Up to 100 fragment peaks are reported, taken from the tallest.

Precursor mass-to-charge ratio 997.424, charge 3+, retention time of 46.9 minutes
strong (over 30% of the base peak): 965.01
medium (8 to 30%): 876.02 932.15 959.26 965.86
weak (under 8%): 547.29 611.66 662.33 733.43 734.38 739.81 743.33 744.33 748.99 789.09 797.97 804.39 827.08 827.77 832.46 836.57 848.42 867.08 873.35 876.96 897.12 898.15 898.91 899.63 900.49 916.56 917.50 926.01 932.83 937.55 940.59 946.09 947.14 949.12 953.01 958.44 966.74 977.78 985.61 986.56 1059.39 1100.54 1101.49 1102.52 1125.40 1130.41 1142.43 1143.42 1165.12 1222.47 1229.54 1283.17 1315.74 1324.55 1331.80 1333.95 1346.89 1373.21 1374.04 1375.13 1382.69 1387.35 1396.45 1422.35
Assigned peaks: 827.08 is y16-H3PO4^2, 876.02 is y16^2, 897.12 is b17-H3PO4^2, 965.01 is p-H3PO4^3, 1100.54 is y11, 1101.49 is y11+i, 1142.43 is b12-H3PO4, 1143.42 is b12-H3PO4+i, 1324.55 is b26-H3PO4^2, 1373.21 is b26^2
Candidate: KAEGAGTEEEGT[+79.9663]PKES[+79.9663]EPQAAADATEVK, confident, 98%
Elemental formula: C116H190N32O56P2; Matched intensity: 50%

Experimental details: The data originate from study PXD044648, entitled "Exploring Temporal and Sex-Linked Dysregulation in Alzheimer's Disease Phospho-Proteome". This sample is of Mus musculus origin. Peptides were generated by digestion with trypsin. Tandem mass spectra were obtained on LTQ Orbitrap Elite by means of CID fragmentation. Fragment m/z values are accurate only to about 0.5.